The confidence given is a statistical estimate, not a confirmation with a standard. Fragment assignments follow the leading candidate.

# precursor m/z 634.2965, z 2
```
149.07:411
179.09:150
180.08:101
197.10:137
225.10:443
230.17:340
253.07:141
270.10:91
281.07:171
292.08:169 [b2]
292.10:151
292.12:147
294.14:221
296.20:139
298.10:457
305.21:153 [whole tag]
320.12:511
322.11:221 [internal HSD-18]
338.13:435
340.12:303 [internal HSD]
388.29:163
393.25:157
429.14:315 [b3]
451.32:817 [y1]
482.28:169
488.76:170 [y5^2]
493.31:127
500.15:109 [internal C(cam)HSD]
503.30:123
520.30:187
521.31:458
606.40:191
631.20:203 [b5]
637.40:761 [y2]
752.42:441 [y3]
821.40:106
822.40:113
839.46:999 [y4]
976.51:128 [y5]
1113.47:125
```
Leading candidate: MC(cam)HSDWK(tmtpro)
Certainty: confident
Elemental formula: C48[13C]7H83N13[15N]2O15S2
Calculated monoisotopic mass: 1266.5810 Da
Mass error: -2.0 ppm
Explained intensity: 45%
Cleavages seen: 5 of 6

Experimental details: Species sampled: Homo sapiens. Conditioned medium (secretome) of IMR-90 fibroblasts; trypsin digestion, TMT labelling, pooling and fractionation; LC-MS/MS on an Orbitrap Fusion Lumos. The sample: strain: IMR-90; material: lung fibroblast culture supernatant (secretome); method: TMT multiplexed, Orbitrap Fusion Lumos; extract: tryptic peptides. Proteolysis: trypsin.